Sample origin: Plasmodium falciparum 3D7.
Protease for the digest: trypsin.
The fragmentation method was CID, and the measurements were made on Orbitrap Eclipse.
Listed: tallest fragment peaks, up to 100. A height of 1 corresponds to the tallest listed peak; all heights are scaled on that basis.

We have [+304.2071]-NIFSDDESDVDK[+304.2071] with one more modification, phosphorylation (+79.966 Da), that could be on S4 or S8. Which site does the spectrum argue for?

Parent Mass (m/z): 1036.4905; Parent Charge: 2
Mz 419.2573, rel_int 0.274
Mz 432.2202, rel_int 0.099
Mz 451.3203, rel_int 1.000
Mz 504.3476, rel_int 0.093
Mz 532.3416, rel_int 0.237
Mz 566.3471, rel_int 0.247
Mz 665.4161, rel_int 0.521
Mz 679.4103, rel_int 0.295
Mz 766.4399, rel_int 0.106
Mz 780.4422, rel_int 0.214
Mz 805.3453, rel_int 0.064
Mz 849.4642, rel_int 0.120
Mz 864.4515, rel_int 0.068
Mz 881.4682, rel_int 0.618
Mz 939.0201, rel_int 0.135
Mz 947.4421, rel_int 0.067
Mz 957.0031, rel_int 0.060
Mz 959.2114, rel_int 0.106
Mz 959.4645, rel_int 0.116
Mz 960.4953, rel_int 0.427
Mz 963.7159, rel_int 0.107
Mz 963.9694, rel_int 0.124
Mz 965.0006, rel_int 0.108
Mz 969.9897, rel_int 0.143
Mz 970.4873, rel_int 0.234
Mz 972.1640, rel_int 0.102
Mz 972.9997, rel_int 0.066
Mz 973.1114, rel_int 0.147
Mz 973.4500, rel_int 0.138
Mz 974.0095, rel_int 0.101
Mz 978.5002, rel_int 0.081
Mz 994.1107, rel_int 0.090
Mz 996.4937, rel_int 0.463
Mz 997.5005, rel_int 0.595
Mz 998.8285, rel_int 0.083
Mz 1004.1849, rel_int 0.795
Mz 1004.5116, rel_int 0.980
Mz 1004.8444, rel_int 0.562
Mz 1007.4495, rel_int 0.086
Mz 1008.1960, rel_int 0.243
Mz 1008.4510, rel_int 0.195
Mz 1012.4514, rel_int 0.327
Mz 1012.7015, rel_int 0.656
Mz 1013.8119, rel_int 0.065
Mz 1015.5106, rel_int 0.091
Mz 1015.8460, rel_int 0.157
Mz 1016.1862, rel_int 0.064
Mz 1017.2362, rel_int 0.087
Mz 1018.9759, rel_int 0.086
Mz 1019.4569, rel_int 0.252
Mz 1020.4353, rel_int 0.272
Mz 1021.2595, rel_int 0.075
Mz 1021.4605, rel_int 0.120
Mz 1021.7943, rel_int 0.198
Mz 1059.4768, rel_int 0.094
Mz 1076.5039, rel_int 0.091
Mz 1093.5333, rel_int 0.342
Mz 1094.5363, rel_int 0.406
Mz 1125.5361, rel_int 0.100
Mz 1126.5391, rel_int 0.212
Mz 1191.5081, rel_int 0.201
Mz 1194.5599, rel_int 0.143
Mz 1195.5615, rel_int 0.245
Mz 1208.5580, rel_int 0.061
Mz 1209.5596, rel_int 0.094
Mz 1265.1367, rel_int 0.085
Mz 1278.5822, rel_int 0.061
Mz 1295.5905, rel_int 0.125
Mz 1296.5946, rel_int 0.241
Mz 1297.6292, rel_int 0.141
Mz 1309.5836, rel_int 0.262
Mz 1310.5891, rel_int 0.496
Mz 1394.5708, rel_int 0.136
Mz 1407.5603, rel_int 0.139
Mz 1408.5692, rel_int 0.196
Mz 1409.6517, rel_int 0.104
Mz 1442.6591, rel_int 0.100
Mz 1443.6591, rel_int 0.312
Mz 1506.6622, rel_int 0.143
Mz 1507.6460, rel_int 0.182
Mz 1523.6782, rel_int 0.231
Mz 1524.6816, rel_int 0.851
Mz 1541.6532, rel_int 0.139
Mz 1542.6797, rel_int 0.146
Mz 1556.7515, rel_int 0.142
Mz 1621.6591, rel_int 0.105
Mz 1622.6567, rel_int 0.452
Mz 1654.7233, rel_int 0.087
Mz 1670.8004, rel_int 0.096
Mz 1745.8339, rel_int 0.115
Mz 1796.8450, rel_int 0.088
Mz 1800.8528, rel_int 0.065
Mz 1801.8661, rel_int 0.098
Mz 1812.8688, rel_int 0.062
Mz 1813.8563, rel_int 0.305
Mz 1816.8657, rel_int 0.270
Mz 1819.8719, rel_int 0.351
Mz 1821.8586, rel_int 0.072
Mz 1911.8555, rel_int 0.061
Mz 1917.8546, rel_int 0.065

The site turns out to be S8: [+304.2071]-NIFSDDES[+79.9663]DVDK[+304.2071]. Checked against b5+ at 881.4682, b6+ at 996.4937 and y7+ at 1191.5081: S8 fits, no fit for S4.

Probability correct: 0.99
Interpreted peaks: 451.3203 y1+ | 566.3471 y2+ | 665.4161 y3+ | 780.4422 y4+ | 947.4421 y5+ | 1191.5081 y7+ | 419.2573 b1+ | 532.3416 b2+ | 679.4103 b3+ | 766.4399 b4+ | 881.4682 b5+ | 996.4937 b6+ | 1125.5361 b7+ | 1407.5603 b9+ | 1621.6591 b11+ | 849.4642 y5-H3PO4+ | 1093.5333 y7-H3PO4+ | 1208.5580 y8-H3PO4+ | 1295.5905 y9-H3PO4+ | 1442.6591 y10-H3PO4+ | 1194.5599 b8-H3PO4+ | 1309.5836 b9-H3PO4+ | 1523.6782 b11-H3PO4+ | 504.3476 a2+ | 1094.5363 y7-H3PO4+ iso1 | 1408.5692 b9+ iso1